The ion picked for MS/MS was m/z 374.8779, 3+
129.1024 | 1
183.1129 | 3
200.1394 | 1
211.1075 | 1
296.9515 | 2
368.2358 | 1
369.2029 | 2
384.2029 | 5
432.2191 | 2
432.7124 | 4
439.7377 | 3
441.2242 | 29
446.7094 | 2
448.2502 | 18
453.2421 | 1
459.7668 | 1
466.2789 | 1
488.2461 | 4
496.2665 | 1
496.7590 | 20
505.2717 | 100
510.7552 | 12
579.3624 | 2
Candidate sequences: {"LNC[Carbamidomethyl]RLYRK": 0.99}
Chemical formula: C48H83N17O12S; Monoisotopic mass: 1121.6128 Da; Share of listed intensity explained: 69%; Bonds covered: 5 of 7; Protein: Antithrombin-III (SERPINC1, P01008); Precursor neutral mass: 1121.612 Da; Stretches of unproven order: Y6-K8
Labelled peaks:
y(1)-H2O: 129.1024
a(2): 200.1394
b(2)-NH3: 211.1075
y(5)++: 368.2358
p-NH3+++: 369.2029
y(6)-NH3++: 439.7377
y(6)++: 448.2502
y(3): 466.2789
y(7)-NH3++: 496.7590
y(7)++: 505.2717
y(4): 579.3624

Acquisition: The sample was prepared from Homo sapiens. Enzymatic digestion was performed using trypsin. Fragmentation used: HCD.